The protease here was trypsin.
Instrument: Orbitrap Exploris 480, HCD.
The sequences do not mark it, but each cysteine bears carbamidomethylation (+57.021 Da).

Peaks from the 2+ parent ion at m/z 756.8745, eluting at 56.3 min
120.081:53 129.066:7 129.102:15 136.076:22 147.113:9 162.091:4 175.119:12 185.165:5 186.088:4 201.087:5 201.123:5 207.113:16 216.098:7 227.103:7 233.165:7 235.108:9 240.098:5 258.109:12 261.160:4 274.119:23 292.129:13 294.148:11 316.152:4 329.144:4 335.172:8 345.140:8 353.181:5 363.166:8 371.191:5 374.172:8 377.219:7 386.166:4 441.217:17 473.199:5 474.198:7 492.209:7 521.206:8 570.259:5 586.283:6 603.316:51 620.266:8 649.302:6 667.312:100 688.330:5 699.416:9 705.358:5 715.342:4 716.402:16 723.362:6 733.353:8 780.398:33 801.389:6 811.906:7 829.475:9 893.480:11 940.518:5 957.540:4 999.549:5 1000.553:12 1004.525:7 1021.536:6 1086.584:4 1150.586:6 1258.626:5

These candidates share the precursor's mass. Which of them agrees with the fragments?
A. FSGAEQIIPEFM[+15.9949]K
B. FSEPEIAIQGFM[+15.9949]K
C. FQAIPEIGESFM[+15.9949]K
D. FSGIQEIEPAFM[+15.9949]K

FSGAEQIIPEFM[+15.9949]K, candidate A. Matches (b and y ions) = 15 for A, 4 for B, 3 for C and 5 for D.

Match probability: 99%
Assignments: {"120.081": "F immonium", "129.066": "int(GA)", "129.102": "y1-H2O", "147.113": "y1", "201.087": "int(AE)", "207.113": "a2", "216.098": "int(SGA)", "227.103": "int(PE)", "235.108": "b2", "240.098": "int(EQ-H2O)", "258.109": "int(EQ)", "274.119": "b3-H2O", "292.129": "b3", "294.148": "y2", "329.144": "int(AEQ)", "335.172": "a4", "345.140": "int(SGAE)", "353.181": "int(EQI-H2O)", "363.166": "b4", "371.191": "int(EQI)", "374.172": "int(PEF)", "377.219": "y3-CH4SO", "386.166": "int(GAEQ)", "441.217": "y3", "474.198": "b5-H2O", "492.209": "b5", "521.206": "int(PEFM[+15.9949])", "570.259": "y4", "603.316": "y5-CH4SO", "620.266": "b6", "649.302": "y5-H2O", "667.312": "y5", "705.358": "a7", "715.342": "b7-H2O", "716.402": "y6-CH4SO", "733.353": "b7", "780.398": "y6", "893.480": "y7", "957.540": "y8-CH4SO", "1021.536": "y8", "1086.584": "y9-CH4SO", "1150.586": "y9"}